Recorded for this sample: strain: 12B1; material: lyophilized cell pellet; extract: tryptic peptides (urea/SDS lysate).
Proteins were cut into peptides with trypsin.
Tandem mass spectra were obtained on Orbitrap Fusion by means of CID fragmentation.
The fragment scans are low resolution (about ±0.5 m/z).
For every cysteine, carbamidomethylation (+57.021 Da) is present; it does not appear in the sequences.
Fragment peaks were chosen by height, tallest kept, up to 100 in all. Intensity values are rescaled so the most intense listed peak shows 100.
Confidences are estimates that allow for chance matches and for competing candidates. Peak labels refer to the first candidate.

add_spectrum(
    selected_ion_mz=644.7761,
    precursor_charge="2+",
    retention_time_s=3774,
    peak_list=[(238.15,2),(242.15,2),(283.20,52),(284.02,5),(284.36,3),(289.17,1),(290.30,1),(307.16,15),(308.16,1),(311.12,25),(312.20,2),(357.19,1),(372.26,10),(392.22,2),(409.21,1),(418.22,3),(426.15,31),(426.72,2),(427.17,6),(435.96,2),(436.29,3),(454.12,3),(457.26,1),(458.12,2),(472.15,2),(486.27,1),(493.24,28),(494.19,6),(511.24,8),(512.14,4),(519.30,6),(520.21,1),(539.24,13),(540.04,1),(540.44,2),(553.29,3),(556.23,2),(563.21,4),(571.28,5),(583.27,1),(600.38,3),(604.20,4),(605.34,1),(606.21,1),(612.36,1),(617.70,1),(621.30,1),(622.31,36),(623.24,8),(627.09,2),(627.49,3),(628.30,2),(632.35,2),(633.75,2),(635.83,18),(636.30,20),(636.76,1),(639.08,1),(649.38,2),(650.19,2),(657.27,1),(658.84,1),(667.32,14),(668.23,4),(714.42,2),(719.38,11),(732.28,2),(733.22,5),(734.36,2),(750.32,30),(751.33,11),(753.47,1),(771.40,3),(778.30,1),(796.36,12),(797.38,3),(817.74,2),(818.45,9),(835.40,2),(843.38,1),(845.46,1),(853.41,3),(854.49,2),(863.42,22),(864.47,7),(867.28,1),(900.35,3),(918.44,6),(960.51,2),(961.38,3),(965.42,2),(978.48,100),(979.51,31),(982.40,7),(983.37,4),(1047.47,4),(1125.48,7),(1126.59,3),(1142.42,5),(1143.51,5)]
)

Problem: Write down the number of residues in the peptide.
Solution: 10 amino acid residues.

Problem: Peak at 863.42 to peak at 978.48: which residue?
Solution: Gap of 115.06 observed, consistent with residue mass 115.03 for aspartate (D).

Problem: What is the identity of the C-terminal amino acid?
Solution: K, that is, lysine.

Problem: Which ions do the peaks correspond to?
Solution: [(283.20, "a2"), (307.16, "y2"), (311.12, "b2"), (418.22, "y3-H2O"), (426.15, "b3"), (436.29, "y3"), (493.24, "y4"), (494.19, "y4 isotope"), (511.24, "a4"), (539.24, "b4"), (540.04, "b4 isotope"), (563.21, "y9^2"), (604.20, "y5-H2O"), (605.34, "y5-H2O isotope"), (622.31, "y5"), (623.24, "y5 isotope"), (635.83, "parent-H2O^2"), (667.32, "b5"), (668.23, "b5 isotope"), (732.28, "y6-H2O"), (733.22, "y6-NH3"), (734.36, "y6-NH3 isotope"), (750.32, "y6"), (751.33, "y6 isotope"), (796.36, "b6"), (797.38, "b6 isotope"), (853.41, "b7"), (854.49, "b7 isotope"), (863.42, "y7"), (864.47, "y7 isotope"), (960.51, "y8-H2O"), (961.38, "y8-NH3"), (978.48, "y8"), (979.51, "y8 isotope"), (982.40, "b8"), (983.37, "b8 isotope"), (1142.42, "b9")]

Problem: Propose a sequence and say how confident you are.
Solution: YFDLQEGECK - very high, 99%

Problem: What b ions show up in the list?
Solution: b2, b3, b4, b5, b6, b7, b8 and b9.

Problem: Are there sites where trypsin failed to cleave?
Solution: No, none.

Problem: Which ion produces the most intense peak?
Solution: What appears at m/z 978.48 is y8, namely the last 8 residues (DLQEGECK), charge 1+.